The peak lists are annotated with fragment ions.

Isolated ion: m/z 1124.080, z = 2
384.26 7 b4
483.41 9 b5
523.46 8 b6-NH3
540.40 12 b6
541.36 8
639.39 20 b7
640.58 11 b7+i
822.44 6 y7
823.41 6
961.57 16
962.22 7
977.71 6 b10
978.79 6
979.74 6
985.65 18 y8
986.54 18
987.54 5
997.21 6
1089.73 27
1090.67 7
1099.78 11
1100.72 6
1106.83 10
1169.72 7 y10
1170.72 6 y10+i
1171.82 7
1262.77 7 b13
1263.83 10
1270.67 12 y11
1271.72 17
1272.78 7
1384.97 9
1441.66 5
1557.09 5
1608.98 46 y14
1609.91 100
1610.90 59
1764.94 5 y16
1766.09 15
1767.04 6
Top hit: (+57.02)-VVAGVGVPQITAIYDC(+57.02)ATEAR (about even, 40%)
Measured neutral mass: 2246.145 Da

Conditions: Source species: Staphylococcus aureus subsp. aureus str. Newman. Conditions of this sample: strain: Newman; material: cells; medium: chemically defined medium without methionine; treatment: methionine addition after methionine deprivation; dose: 10 mM methionine; time: 240 min after methionine addition; method: Orbitrap Elite, label-free. Proteins were proteolysed with trypsin. The method of fragmentation was CID. Fragment m/z values are accurate only to about 0.5.